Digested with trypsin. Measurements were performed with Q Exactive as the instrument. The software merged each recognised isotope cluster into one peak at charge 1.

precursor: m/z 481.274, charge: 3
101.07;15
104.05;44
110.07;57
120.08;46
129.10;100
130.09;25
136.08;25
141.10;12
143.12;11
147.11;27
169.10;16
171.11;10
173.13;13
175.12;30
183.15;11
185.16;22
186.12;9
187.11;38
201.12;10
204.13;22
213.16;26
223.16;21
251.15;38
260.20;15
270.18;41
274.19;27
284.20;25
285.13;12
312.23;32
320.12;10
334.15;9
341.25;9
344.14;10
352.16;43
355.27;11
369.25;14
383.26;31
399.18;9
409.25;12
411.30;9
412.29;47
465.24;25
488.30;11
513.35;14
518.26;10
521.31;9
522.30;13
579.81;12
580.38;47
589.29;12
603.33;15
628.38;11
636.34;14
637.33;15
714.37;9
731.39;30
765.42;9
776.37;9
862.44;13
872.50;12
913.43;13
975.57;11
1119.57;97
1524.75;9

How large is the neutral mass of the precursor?
1440.800 Da. Working: subtract the proton mass 1.00728 from the m/z, then multiply by 3.

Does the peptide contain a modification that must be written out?
No modification to report.

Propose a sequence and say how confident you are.
KGLIPAMQDEVIK
Probability correct: 0.99

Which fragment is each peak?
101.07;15 Q immonium
104.05;44 M immonium
110.07;57 ?
120.08;46 ?
129.10;100 y1-H2O
130.09;25 y1-NH3
136.08;25 ?
141.10;12 b3-H2O++
143.12;11 ?
147.11;27 y1
169.10;16 b2-NH3
171.11;10 ?
173.13;13 ?
175.12;30 ?
183.15;11 ?
185.16;22 ?
186.12;9 b2
187.11;38 ?
201.12;10 ?
204.13;22 ?
213.16;26 ?
223.16;21 ?
251.15;38 ?
260.20;15 y2
270.18;41 ?
274.19;27 ?
284.20;25 int. GLI
285.13;12 ?
312.23;32 ?
320.12;10 ?
334.15;9 ?
341.25;9 y3-H2O
344.14;10 int. DEV
352.16;43 ?
355.27;11 ?
369.25;14 ?
383.26;31 ?
399.18;9 ?
409.25;12 ?
411.30;9 ?
412.29;47 b4
465.24;25 ?
488.30;11 ?
513.35;14 ?
518.26;10 ?
521.31;9 ?
522.30;13 ?
579.81;12 ?
580.38;47 b6
589.29;12 ?
603.33;15 y5
628.38;11 ?
636.34;14 ?
637.33;15 ?
714.37;9 y6-NH3
731.39;30 y6
765.42;9 ?
776.37;9 ?
862.44;13 y7
872.50;12 ?
913.43;13 ?
975.57;11 ?
1119.57;97 ?
1524.75;9 ?

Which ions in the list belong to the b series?
b2, b4 and b6.

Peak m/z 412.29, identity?
At m/z 412.29 the ion is b4, which denotes the first 4 residues (KGLI), charge 1+.

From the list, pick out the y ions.
y1, y2, y5, y6 and y7.

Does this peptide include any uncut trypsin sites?
Yes, 1; the enzyme did not cut after K1.